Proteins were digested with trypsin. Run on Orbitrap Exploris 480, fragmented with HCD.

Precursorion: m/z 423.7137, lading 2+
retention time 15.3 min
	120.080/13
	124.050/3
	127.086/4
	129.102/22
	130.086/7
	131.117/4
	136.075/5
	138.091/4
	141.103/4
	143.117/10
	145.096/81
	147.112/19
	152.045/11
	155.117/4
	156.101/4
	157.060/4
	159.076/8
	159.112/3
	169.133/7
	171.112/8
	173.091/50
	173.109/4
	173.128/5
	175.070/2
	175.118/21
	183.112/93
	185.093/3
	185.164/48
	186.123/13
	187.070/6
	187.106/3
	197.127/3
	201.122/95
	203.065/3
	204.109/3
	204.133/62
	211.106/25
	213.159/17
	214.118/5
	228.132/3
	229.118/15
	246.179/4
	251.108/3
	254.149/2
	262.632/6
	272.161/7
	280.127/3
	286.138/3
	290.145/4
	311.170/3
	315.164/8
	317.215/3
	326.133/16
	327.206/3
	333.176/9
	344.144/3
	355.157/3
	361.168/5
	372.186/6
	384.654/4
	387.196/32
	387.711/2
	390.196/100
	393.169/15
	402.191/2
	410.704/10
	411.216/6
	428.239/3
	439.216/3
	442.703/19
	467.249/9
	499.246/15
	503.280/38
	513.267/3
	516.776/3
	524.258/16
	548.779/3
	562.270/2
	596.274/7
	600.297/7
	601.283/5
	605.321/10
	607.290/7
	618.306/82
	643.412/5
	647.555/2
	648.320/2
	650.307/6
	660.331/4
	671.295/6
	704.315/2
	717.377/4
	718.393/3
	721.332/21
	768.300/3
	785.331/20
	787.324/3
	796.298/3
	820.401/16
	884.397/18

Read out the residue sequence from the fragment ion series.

Precursor (2+) at m/z 423.7137: neutral mass 845.413 Da.

From the C-terminus, the y series, with water plus one proton (19.018) as its origin:
y1 147.112: +128.094 = K
y2 204.133: +57.021 = G
y3 333.176: +129.043 = E
y4 390.196: +57.020 = G
y5 503.280: +113.084 = L/I
y6 618.306: +115.026 = D
y7 717.377: +99.071 = V
How far from the last y ion to MH+? 129.04 = E

Stepping through the b ions from the N-terminus, beginning from a proton (1.007):
b2 229.118: +228.111 = a gap (could be D + L/I, or E + V, or M + P, in either order)
b3 344.144: +115.026 = D

Peptide: EVDLGEGK | calculated mass: 845.413 Da. The ladders do not distinguish L from I.

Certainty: 0.99
Peak identities: 129.102 = y1-H2O, 130.086 = y1-NH3, 147.112 = y1, 186.123 = y2-H2O, 187.106 = y2-NH3, 201.122 = a2, 204.133 = y2, 211.106 = b2-H2O, 229.118 = b2, 286.138 = DLG internal, 315.164 = y3-H2O, 326.133 = b3-H2O, 333.176 = y3, 344.144 = b3, 372.186 = y4-H2O, 390.196 = y4, 439.216 = b4-H2O, 503.280 = y5, 600.297 = y6-H2O, 601.283 = y6-NH3, 618.306 = y6, 717.377 = y7